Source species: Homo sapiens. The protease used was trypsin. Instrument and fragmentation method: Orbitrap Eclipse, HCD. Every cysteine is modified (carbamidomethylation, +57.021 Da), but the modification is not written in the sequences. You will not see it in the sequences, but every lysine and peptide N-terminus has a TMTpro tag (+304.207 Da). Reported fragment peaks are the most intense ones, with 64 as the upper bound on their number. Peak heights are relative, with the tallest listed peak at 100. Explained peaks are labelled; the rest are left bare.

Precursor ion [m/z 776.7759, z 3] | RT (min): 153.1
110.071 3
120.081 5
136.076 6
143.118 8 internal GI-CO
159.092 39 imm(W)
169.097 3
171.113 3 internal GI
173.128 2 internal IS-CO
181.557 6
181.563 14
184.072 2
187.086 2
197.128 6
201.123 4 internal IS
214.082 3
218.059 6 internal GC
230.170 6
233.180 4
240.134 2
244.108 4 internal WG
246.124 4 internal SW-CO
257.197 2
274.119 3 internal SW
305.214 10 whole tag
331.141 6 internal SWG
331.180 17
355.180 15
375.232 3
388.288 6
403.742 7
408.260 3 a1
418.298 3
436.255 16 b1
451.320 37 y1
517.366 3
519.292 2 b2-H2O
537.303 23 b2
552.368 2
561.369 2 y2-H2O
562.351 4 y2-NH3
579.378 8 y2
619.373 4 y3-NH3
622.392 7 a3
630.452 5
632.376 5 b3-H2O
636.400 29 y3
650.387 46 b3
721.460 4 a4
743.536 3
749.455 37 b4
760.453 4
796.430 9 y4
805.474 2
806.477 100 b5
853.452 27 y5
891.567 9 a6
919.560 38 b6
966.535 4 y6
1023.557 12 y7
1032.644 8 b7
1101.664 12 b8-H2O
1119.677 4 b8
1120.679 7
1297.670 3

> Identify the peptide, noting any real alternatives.
MTLVGIISWGLGCGQK
Estimated probability: 0.99
Competing matches: none close

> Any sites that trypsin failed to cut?
It has none.

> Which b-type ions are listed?
b1, b2, b3, b4, b5, b6, b7 and b8.